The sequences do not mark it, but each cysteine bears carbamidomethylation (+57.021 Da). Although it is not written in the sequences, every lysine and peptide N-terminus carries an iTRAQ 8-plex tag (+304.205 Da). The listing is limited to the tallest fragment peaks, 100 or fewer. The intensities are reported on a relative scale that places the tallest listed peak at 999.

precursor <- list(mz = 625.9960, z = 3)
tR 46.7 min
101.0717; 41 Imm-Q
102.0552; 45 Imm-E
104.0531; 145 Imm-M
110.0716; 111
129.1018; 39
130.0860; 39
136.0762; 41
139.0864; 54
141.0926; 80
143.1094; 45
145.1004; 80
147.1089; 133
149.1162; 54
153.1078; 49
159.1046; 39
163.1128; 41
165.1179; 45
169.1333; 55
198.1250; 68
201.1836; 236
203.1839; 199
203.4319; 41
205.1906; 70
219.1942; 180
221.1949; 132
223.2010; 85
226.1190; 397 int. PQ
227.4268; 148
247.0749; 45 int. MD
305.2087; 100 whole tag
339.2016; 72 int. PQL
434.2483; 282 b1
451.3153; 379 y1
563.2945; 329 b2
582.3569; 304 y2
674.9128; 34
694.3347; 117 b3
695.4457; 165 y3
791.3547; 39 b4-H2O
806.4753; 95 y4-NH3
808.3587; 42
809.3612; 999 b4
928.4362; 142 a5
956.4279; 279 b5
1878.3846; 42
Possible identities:
  EEMDFPQLMK | confident, 99%
Formula: C69[13C]14H134N18[15N]2O24S2; Precursor mass error: -3.7 ppm; Cleavages seen: 8 of 9; Neutral mass: 1874.966 Da; Order taken from the database: P6-Q7

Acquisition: The sample was sourced from Capra hircus. Digested with trypsin. Mass spectrometer: Q Exactive HF.